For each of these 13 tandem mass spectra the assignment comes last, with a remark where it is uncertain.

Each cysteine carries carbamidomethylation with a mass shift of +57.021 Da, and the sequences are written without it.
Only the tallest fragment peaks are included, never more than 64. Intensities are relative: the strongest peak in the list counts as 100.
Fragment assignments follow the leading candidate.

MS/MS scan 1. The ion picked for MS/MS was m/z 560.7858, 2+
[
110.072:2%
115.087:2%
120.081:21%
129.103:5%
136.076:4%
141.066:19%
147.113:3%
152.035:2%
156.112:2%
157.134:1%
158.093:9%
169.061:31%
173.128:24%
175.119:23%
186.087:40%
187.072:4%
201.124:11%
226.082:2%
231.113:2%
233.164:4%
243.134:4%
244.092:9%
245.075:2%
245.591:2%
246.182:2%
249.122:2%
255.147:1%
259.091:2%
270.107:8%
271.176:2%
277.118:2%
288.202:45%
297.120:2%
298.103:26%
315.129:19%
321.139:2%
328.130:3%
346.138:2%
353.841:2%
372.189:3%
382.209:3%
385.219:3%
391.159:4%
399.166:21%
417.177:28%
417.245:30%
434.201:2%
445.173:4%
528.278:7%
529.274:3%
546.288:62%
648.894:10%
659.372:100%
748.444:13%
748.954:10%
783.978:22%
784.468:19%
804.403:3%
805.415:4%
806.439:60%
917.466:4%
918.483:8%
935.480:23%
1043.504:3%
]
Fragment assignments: y1 +R (175.119) | y2 +L (288.202) | y3 +E (417.245) | y4 +E (546.288) | y5 +L (659.372) | y6 +F (806.439) | y7 +E (935.480) | b2 +AN (186.087) | b3 +E (315.129) | y2-NH3 (271.176) | y4-H2O (528.278) | y7-H2O (917.466) | b2-NH3 (169.061) | b3-H2O (297.120) | b3-NH3 (298.103) | b4-NH3 (445.173) | a2 (158.093) | int NE-H2O (226.082) | int LE (243.134) | int NE (244.092) | int EF-CO (249.122) | int EE (259.091) | int EF (277.118) | int NEF (391.159) | imm. F (120.081)
Proposed peptide: ANEFLEELR [99%]
Taxon: Homo sapiens

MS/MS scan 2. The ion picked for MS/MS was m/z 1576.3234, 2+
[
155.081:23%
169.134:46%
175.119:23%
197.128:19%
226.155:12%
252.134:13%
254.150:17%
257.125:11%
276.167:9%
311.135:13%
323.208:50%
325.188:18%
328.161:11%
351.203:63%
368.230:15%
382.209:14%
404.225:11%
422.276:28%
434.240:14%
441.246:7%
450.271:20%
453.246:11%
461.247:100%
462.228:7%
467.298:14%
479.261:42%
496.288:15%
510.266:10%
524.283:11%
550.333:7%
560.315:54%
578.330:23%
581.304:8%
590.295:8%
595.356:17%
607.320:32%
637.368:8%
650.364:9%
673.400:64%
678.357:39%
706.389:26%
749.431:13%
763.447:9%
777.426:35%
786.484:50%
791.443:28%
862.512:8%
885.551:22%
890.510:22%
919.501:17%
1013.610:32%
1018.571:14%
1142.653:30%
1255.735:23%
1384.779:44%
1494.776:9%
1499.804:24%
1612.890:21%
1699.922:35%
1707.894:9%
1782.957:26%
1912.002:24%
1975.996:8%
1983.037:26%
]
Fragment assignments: y1 +R (175.119) | y2 +T (276.167) | y4 +GA (404.225) | y5 +G (461.247) | y6 +V (560.315) | y7 +L (673.400) | y8 +I (786.484) | y9 +V (885.551) | y10 +Q (1013.610) | y11 +E (1142.653) | y12 +I (1255.735) | y13 +E (1384.779) | y14 +D (1499.804) | y15 +L (1612.890) | y16 +S (1699.922) | y18 +EM[+15.9949] (1975.996) | b2 +VP (197.128) | b3 +G (254.150) | b4 +P (351.203) | b5 +V (450.271) | b6 +Q (578.330) | b7 +Q (706.389) | b8 +A (777.426) | b9 +L (890.510) | b10 +Q (1018.571) | y17-CH4SO (1782.957) | y18-CH4SO (1912.002) | y19-CH4SO (1983.037) | a2 (169.134) | a3 (226.155) | a4 (323.208) | a5 (422.276) | a6 (550.333) | a8 (749.431) | a9 (862.512) | int PG (155.081) | int PGP (252.134) | int QQ (257.125) | int PVQ (325.188) | int QQA (328.161) | int GPVQ (382.209) | int QQAL (441.246) | int PVQQ (453.246) | int PGPVQ (479.261) | int PVQQA (524.283) | int PGPVQQ (607.320) | int PVQQAL (637.368)
Proposed peptide: VPGPVQQALQSAEM[+15.9949]SLDEIEQVILVGGATR [99%]
Taxon: Homo sapiens

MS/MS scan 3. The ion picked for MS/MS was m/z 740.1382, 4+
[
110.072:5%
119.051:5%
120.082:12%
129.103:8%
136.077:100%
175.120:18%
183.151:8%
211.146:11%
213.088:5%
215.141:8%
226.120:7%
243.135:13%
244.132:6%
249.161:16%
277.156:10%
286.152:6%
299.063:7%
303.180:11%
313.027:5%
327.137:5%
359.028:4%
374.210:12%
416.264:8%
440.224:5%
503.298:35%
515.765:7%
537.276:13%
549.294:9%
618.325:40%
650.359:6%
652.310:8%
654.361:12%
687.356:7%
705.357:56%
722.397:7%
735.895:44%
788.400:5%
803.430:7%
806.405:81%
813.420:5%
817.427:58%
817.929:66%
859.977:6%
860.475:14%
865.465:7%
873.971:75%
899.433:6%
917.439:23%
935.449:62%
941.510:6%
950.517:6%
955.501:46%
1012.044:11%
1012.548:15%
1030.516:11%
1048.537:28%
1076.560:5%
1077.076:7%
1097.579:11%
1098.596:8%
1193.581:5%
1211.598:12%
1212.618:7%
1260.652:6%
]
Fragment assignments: y1 +R (175.120) | y2 +Q (303.180) | y3 +L (416.264) | y4 +S (503.298) | y5 +D (618.325) | y6 +S (705.357) | y7 +T (806.405) | y8 +E (935.449) | y9 +L (1048.537) | y10 +Y (1211.598) | y21++ (1260.652) | b2 +DK (244.132) | b5 +HGV (537.276) | b6 +D (652.310) | b9 +KGL (950.517) | b10 +F (1097.579) | b10++ (549.294) | b12++ +PL (654.361) | b13++ +Y (735.895) | b14++ +Y (817.427) | b15++ +L (873.971) | b16++ +Y (955.501) | b17++ +L (1012.044) | b18++ +E (1076.560) | y2-NH3 (286.152) | y7-H2O (788.400) | y8-H2O (917.439) | y9-H2O (1030.516) | y9-H2O++ (515.765) | y10-H2O (1193.581) | b2-H2O (226.120) | int PL-CO (183.151) | int PL (211.146) | int LE-CO (215.141) | int LE (243.135) | int LY-CO (249.161) | int LY (277.156) | int YY (327.137) | int PLY (374.210) | int LYY (440.224) | int PLYYL (650.359) | int PLYYLY (813.420) | imm. H (110.072) | imm. F (120.082) | imm. Y (136.077) | b14++ 13C (817.929) | b17++ 13C (1012.548)
Proposed peptide: DKHGVDKGLFPLYYLYLETSDSLQR [99%]
Taxon: Homo sapiens

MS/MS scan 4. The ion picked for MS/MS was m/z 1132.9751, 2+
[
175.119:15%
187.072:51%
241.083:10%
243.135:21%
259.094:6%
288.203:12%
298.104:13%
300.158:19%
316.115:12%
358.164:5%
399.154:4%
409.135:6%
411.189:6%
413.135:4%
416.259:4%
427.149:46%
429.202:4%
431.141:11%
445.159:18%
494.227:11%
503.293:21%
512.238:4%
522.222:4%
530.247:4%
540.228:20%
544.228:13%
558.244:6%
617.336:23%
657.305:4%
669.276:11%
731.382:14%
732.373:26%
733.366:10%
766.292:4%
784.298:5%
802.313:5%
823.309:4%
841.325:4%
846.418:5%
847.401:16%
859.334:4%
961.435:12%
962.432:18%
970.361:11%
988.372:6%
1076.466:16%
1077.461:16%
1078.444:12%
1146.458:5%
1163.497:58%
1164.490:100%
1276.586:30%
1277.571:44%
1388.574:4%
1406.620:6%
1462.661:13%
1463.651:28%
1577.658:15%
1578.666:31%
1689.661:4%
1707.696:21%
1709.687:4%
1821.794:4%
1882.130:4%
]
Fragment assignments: y1 +R (175.119) | y2 +I (288.203) | y3 +Q (416.259) | y4 +S (503.293) | y5 +N (617.336) | y6 +N[+0.9840] (732.373) | y7 +D (847.401) | y8 +D (962.432) | y9 +D (1077.461) | y10 +S (1164.490) | y11 +I (1277.571) | y12 +E (1406.620) | y13 +G (1463.651) | y14 +D (1578.666) | y15 +E (1707.696) | b2 +EE (259.094) | b3 +G (316.115) | b4 +E (445.159) | b5 +L (558.244) | b7 +ED (802.313) | b8 +G (859.334) | b9 +E (988.372) | y10-H2O (1146.458) | y12-H2O (1388.574) | y15-H2O (1689.661) | b2-H2O (241.083) | b3-H2O (298.104) | b4-H2O (427.149) | b5-H2O (540.228) | b6-H2O (669.276) | b7-H2O (784.298) | b8-H2O (841.325) | b9-H2O (970.361) | a5 (530.247) | int EG (187.072) | int EL (243.135) | int GEL (300.158) | int LED (358.164) | int EGEL (429.202) | int EDGE (431.141)
Proposed peptide: EEGELEDGEISDDDN[+0.9840]NSQIR [95%]; else EEGELEDGEISDDDNN[+0.9840]SQIR [5%]
These differ only in where the modification sits.
Taxon: Homo sapiens

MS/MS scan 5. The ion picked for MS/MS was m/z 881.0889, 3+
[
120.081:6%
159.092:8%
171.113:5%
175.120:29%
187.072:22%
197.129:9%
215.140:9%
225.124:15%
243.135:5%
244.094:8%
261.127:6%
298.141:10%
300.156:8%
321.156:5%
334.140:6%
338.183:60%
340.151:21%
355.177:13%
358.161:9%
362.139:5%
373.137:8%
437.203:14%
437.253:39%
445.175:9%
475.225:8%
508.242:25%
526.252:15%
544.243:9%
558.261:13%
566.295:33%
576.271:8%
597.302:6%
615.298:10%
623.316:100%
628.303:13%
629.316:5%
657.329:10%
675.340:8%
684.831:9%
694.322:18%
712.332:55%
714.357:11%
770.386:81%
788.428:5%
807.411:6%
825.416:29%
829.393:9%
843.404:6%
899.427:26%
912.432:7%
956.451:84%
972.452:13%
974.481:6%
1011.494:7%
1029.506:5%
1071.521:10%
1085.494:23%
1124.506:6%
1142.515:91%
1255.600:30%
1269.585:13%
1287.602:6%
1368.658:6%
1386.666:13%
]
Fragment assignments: y1 +R (175.120) | y2 +Y (338.183) | y3 +V (437.253) | y4 +E (566.295) | y5 +G (623.316) | y6 +F (770.386) | y7 +E (899.427) | y8 +G (956.451) | y9 +E (1085.494) | y10 +G (1142.515) | y11 +I (1255.600) | y11++ (628.303) | b2 +EL (243.135) | b3 +D (358.161) | b5 +PA (526.252) | b6 +W (712.332) | b7 +L (825.416) | b8 +M[+15.9949] (972.452) | b9 +V (1071.521) | b11 +DT (1287.602) | b12 +V (1386.666) | y2-NH3 (321.156) | y10-H2O (1124.506) | b2-H2O (225.124) | b3-H2O (340.151) | b4-H2O (437.203) | b5-H2O (508.242) | b6-H2O (694.322) | b7-H2O (807.411) | b11-H2O (1269.585) | b12-H2O (1368.658) | a2 (215.140) | int IG (171.113) | int GE (187.072) | int GEG (244.094) | int LM[+15.9949] (261.127) | int IGE (300.156) | int GEF (334.140) | int PAW (355.177) | int M[+15.9949]VD (362.139) | int GEGE (373.137) | int LM[+15.9949]VD (475.225) | int PAWLM[+15.9949] (615.298) | imm. F (120.081) | imm. W (159.092)
Proposed peptide: ELDPAWLM[+15.9949]VDTVIGEGEFGEVYR [99%]
Taxon: Homo sapiens

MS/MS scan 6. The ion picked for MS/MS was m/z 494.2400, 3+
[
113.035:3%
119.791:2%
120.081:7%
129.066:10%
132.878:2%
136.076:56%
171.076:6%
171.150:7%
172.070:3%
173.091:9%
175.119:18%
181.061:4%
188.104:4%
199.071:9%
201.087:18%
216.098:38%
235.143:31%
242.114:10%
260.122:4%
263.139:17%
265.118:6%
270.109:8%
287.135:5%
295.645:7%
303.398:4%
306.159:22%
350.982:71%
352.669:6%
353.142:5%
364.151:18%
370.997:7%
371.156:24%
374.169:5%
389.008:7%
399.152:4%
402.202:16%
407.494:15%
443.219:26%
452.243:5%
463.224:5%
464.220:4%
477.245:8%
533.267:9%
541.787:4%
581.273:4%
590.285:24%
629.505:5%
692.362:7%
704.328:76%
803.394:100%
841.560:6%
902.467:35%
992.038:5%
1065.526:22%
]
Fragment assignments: y1 +R (175.119) | y2 +M (306.159) | y3 +H (443.219) | y4 +F (590.285) | y4++ (295.645) | y5 +N (704.328) | y5++ (352.669) | y6 +V (803.394) | y6++ (402.202) | y7 +V (902.467) | y8 +Y (1065.526) | y8++ (533.267) | b2 +TN (216.098) | b3 +A (287.135) | b2-NH3 (199.071) | b3-NH3 (270.109) | b4-NH3 (399.152) | a2 (188.104) | int AE-CO (173.091) | int AE (201.087) | int YV-CO (235.143) | int YV (263.139) | int AEY (364.151) | imm. F (120.081) | imm. Y (136.076)
Proposed peptide: TNAEYVVNFHMR [99%]
Taxon: Homo sapiens

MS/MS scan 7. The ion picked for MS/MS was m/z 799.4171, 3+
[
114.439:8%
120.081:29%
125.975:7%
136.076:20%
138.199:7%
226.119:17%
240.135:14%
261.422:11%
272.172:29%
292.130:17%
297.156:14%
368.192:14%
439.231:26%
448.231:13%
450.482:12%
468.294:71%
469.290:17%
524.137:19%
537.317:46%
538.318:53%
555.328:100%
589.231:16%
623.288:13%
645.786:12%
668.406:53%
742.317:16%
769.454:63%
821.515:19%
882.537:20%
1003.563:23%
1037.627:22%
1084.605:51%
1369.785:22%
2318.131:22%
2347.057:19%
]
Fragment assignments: y2 +PR (272.172) | y4 +PV (468.294) | y5 +S (555.328) | y6 +L (668.406) | y7 +T (769.454) | y8 +L (882.537) | y10 +SD (1084.605) | y5-H2O (537.317) | a3 (240.135) | int AGY (292.130) | imm. Y (136.076)
Proposed peptide: [+42.0106]-GPAAAAAGYGCPLLSDLTLSPVPR [90%]
Taxon: Homo sapiens

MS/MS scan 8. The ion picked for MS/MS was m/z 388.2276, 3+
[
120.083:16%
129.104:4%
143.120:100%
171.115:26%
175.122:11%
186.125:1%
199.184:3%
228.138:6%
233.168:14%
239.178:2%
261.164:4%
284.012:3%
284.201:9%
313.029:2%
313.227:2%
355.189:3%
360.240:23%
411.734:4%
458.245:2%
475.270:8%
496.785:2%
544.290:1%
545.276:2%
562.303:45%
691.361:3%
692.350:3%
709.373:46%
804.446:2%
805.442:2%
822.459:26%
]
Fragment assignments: y1 +R (175.122) | y3 +GK (360.240) | y4 +N[+0.9840] (475.270) | y5 +S (562.303) | y6 +F (709.373) | y6++ (355.189) | y7 +L (822.459) | y7++ (411.734) | y9++ +GI (496.785) | b2 +GL (171.115) | b3 +G (228.138) | y4-NH3 (458.245) | y5-H2O (544.290) | y5-NH3 (545.276) | y6-H2O (691.361) | y6-NH3 (692.350) | y7-H2O (804.446) | a2 (143.120) | int GK (186.125) | int LF-CO (233.168) | int LF (261.164) | int LGI (284.201) | imm. F (120.083)
Proposed peptide: GLGILFSN[+0.9840]GKR [99%]
Taxon: Homo sapiens

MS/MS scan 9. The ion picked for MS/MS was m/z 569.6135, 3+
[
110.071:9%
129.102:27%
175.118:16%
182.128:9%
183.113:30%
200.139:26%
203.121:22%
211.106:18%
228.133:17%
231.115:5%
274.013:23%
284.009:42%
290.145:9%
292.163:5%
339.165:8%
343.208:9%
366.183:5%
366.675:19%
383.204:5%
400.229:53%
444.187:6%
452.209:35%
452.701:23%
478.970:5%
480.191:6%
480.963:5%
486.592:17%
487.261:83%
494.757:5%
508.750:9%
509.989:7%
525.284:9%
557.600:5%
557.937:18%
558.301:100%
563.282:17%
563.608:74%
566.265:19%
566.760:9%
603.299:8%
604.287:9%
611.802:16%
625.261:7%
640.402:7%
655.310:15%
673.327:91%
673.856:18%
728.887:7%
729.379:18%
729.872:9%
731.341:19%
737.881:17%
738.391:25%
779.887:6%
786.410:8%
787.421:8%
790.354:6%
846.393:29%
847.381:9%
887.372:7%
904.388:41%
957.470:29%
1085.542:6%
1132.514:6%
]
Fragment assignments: y1 +R (175.118) | y3 +PA (343.208) | y4 +G (400.229) | y5 +S (487.261) | y6 +A (558.301) | y7 +D (673.327) | y8 +L (786.410) | y10 +GN (957.470) | y11 +Q (1085.542) | y12++ +H (611.802) | b2 +QV (228.133) | b14++ (731.341) | y4-NH3 (383.204) | y7-H2O (655.310) | b2-NH3 (211.106) | b3-NH3 (339.165) | b5-H2O (604.287) | b6-H2O++ (366.675) | b7-NH3 (790.354) | b8-NH3 (904.388) | b8-H2O++ (452.209) | b8-NH3++ (452.701) | b9-H2O++ (508.750) | b10-NH3 (1132.514) | b10-H2O++ (566.265) | b10-NH3++ (566.760) | a2 (200.139) | parent-H2O+++ (563.608) | imm. H (110.071)
Proposed peptide: QVQQ[+0.9840]HQGNLDASGPAR [50%]; else QVQ[+0.9840]QHQGNLDASGPAR [30%]; else QVQQHQ[+0.9840]GNLDASGPAR [10%]
These differ only in where the modification sits.
Taxon: Homo sapiens

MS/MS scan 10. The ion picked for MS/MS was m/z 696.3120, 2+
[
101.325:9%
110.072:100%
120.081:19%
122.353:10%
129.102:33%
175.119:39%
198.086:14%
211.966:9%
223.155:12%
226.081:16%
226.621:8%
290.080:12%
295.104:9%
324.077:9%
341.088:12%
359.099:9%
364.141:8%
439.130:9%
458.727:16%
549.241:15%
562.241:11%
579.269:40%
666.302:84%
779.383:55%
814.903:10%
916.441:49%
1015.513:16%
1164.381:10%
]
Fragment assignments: y1 +R (175.119) | y4 +PCF (579.269) | y5 +S (666.302) | y6 +L (779.383) | y7 +H (916.441) | y7++ (458.727) | y8 +V (1015.513) | b2 +[+43.0058]-N[+0.9840]M (290.080) | y4-NH3 (562.241) | b3-H2O (359.099) | imm. H (110.072) | imm. F (120.081)
Proposed peptide: [+43.0058]-N[+0.9840]MSVHLSPCFR [99%]
Taxon: Homo sapiens

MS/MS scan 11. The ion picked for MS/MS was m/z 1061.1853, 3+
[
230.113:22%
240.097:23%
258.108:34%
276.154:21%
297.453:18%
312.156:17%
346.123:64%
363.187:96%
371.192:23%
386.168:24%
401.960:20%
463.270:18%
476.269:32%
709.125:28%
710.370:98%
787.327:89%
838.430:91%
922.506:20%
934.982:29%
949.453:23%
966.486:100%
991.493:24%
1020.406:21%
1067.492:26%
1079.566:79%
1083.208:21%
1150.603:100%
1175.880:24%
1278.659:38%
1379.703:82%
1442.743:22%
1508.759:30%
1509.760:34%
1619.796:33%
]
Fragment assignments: y2 +EK (276.154) | y3 +S (363.187) | y4 +L (476.269) | y6 +SF (710.370) | y7 +Q (838.430) | y8 +Q (966.486) | y9 +L (1079.566) | y10 +A (1150.603) | y11 +Q (1278.659) | y12 +T (1379.703) | y13 +E (1508.759) | b3 +SEE (346.123) | y8-NH3 (949.453) | y14-NH3 (1619.796) | b7-H2O (787.327) | int QT (230.113) | int QE-H2O (240.097) | int QE (258.108) | int EQL (371.192) | int QQE (386.168) | y13 13C (1509.760)
Proposed peptide: SEEMQTVQQEQLLQETQALQQSFLSEK with an M+1 precursor [90%]
Taxon: Homo sapiens

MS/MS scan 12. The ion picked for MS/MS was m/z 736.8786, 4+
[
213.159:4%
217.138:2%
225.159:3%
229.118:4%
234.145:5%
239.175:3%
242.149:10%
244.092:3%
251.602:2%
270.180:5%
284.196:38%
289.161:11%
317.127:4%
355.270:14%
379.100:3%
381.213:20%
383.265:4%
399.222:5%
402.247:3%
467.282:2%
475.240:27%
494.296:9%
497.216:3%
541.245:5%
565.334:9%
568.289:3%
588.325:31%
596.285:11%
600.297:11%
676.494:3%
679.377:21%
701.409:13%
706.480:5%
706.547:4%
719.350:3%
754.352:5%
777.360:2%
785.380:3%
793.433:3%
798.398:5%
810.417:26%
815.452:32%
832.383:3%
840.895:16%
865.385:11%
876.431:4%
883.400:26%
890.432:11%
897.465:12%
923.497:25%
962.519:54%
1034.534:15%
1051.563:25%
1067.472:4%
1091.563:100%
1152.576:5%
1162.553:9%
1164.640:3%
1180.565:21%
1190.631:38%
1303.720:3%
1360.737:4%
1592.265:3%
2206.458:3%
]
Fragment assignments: y2 +SK (234.145) | y3 +F (381.213) | y4 +I (494.296) | y5 +A (565.334) | y6 +N (679.377) | y7 +M (810.417) | y8 +L (923.497) | y9 +Q (1051.563) | y10 +I (1164.640) | b4 (497.216) | b5 +V (596.285) | b7 +GT (754.352) | b8 +E (883.400) | b10 +PS (1067.472) | b11 +I (1180.565) | b13++ +KE (719.350) | b15++ +DQ (840.895) | b16++ +V (890.432) | y9-NH3 (1034.534) | b8-H2O (865.385) | b11-H2O (1162.553) | b15-NH3++ (832.383) | a2 (217.138) | a5 (568.289) | a11 (1152.576) | int MNA (317.127)
Proposed peptide: LMDHVGTEPSIKEDQVIQLMNAIFSK with an M+1 precursor [90%]
Taxon: Homo sapiens

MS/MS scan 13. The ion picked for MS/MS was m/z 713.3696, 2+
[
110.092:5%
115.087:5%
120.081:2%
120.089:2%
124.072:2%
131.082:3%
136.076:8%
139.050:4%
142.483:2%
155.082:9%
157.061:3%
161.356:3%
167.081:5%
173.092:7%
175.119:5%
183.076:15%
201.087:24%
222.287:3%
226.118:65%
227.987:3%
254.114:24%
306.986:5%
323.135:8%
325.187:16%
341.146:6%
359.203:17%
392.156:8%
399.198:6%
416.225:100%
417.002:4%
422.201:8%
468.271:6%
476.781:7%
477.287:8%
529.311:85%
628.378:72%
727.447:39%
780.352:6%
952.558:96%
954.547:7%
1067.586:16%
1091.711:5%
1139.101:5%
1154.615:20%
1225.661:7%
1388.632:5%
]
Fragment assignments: y1 +R (175.119) | y3 +PS (359.203) | y4 +G (416.225) | y5 +L (529.311) | y6 +V (628.378) | y7 +V (727.447) | y9 +PQ (952.558) | y9++ (476.781) | y10 +N[+0.9840] (1067.586) | y11 +S (1154.615) | y12 +A (1225.661) | b2 +EA (201.087) | y4-NH3 (399.198) | y9-NH3++ (468.271) | b2-H2O (183.076) | b3-H2O (254.114) | b4-H2O (341.146) | b8-H2O (780.352) | a2 (173.092) | int GP (155.082) | int PQ (226.118) | int PQV (325.187) | y9++ 13C (477.287)
Proposed peptide: EAASN[+0.9840]PQVVLGPSR [40%]; else EAAN[+0.9840]SPQVVLGPSR [30%]
Two adjacent residues could be the other way round.

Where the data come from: The sample comes from Homo sapiens. The digesting enzyme was trypsin. Tandem mass spectra were obtained by HCD.